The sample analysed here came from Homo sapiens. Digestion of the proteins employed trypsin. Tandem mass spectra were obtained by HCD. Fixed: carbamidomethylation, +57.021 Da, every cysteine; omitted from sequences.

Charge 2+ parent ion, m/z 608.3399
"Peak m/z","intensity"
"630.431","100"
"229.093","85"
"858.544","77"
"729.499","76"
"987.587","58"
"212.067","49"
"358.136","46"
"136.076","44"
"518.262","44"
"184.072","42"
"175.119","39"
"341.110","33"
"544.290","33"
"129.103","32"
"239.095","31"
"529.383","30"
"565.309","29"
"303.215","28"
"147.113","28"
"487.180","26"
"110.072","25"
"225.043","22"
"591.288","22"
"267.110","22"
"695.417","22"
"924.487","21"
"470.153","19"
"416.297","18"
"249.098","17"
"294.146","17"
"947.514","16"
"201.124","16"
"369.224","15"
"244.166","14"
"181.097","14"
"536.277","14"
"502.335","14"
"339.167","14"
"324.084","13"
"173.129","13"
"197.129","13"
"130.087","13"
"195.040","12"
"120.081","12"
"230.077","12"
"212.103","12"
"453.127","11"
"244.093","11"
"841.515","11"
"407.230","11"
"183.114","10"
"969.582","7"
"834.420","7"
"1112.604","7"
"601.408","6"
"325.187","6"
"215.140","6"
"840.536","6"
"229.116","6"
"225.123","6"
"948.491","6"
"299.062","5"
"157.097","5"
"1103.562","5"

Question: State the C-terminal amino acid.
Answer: Lysine, written K.

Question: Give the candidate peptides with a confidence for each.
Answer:
  NNEEVTLIRK, 99%

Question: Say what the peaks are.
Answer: 147.113 [y1], 303.215 [y2], 416.297 [y3], 529.383 [y4], 630.431 [y5], 729.499 [y6], 858.544 [y7], 987.587 [y8], 229.093 [b2], 358.136 [b3], 487.180 [b4], 129.103 [y1-H2O], 130.087 [y1-NH3], 840.536 [y7-H2O], 841.515 [y7-NH3], 969.582 [y8-H2O], 212.067 [b2-NH3], 341.110 [b3-NH3], 470.153 [b4-NH3], 173.129 [int VT-CO], 183.114 [int VT-H2O], 197.129 [int TL-H2O], 201.124 [int VT], 215.140 [int TL], 244.093 [int NE]